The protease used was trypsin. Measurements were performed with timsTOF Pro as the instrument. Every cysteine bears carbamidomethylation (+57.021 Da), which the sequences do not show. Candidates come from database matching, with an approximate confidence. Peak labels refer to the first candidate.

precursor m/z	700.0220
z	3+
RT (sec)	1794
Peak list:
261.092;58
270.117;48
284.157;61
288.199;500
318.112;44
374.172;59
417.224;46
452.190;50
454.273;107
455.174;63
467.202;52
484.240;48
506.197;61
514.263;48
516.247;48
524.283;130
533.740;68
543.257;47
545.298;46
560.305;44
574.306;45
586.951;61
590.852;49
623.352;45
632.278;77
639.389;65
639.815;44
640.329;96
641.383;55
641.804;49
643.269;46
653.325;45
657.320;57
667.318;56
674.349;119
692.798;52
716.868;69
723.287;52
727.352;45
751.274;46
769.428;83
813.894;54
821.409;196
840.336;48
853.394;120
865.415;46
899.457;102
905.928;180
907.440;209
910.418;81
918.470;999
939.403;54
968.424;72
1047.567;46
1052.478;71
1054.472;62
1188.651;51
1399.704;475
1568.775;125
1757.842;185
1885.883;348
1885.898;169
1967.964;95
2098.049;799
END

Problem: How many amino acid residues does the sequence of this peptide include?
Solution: 20 residues.

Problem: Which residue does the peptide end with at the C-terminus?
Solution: R (arginine).

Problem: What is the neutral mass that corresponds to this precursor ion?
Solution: (m/z − 1.00728) × 3 = 2097.044 Da.

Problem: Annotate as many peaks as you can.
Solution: 918.470 y(8) | 2098.049 prec | 288.199 y(2) | 1885.883 y(18) | 821.409 y(7) | 905.928 b(18)++ | 1568.775 y(15) | 853.394 b(8) | 674.349 y(6) | 1967.964 y(19)-NH3 | 910.418 b(9) | 1052.478 b(11) | 374.172 int PFE | 657.320 y(6)-NH3 | 667.318 b(6) | 1188.651 y(11) | 516.247 int PFEAA | 545.298 y(5) | 318.112 int EGM

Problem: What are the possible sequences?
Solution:
* LVEGMHGEGAAKPFEAADIR, 0.90

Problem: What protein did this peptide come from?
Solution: alpha-L-fucosidase (CCNA_00837, A0A0H3C6F1), residues 443 to 462.

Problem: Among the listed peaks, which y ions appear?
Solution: y2, y5, y6, y7, y8, y11, y15 and y18.

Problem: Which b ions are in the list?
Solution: b6, b8, b9, b11 and b18.

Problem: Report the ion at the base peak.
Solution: m/z 918.470: y(8), the last 8 residues (PFEAADIR), charge 1+.